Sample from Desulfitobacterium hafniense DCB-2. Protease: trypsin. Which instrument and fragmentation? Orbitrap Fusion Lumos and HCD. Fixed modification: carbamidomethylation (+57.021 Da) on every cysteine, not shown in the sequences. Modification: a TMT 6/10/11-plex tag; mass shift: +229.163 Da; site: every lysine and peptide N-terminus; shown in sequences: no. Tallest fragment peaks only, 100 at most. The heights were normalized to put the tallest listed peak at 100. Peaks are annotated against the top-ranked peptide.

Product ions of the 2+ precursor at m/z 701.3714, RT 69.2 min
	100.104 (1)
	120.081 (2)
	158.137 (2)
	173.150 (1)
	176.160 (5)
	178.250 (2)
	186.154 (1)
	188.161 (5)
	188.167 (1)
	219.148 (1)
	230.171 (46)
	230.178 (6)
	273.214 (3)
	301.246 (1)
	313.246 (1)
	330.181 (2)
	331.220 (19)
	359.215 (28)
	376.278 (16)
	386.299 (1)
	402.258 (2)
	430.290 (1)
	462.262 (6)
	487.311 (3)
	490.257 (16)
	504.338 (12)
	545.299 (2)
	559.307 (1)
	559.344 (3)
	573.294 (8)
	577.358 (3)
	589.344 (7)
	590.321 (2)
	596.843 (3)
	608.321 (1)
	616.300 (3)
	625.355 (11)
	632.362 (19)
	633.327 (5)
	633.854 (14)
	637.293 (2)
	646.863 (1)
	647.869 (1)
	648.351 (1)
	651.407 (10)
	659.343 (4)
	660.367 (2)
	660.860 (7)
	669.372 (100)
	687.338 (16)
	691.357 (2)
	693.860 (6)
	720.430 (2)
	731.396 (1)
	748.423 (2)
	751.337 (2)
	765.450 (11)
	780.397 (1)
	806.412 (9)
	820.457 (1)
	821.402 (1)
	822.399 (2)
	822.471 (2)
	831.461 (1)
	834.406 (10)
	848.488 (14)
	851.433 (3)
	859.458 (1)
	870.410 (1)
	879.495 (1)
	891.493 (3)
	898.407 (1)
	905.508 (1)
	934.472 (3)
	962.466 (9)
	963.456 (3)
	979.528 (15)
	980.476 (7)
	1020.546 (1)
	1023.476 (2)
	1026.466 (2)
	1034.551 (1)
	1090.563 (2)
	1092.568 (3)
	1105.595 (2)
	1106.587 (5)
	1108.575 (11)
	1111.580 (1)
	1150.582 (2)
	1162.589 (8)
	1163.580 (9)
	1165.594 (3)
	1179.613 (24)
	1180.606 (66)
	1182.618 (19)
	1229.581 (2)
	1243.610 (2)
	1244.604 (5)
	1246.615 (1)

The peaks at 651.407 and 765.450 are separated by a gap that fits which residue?
A gap of 114.043 fits asparagine (N), residue mass 114.043.

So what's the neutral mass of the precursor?
From (m/z − 1.00728) × 2 we get 1400.728 Da.

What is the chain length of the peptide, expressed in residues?
It has 7 residues.

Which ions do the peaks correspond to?
immonium F (120.081) | cleaved tag (230.171) | a1 (331.220) | b1 (359.215) | y1 (376.278) | a2 (462.262) | y2-NH3 (487.311) | b2 (490.257) | y2 (504.338) | b3-CH4SO (573.294) | b3 (637.293) | y3 (651.407) | precursor-CH4SO++ (669.372) | b4-CH4SO (687.338) | y4-NH3 (748.423) | b4 (751.337) | y4 (765.450) | b5-CH4SO (834.406) | y5-CH4SO (848.488) | a5 (870.410) | b5 (898.407) | b6-CH4SO (962.466) | y6-CH4SO (979.528) | b6 (1026.466)

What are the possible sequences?
EMM[Oxidation]NFQK (0.99)

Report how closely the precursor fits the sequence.
Compared with the calculated m/z (701.3672), the error amounts to +6.0 ppm.

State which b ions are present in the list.
b1, b2, b3, b4, b5 and b6.

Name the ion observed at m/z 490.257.
m/z: 490.257 | Ion: b2 | Description: the first 2 residues (EM), charge 1+

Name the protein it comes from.
Flagellin (Dhaf_4189, B8FTV4), residues 352 to 358.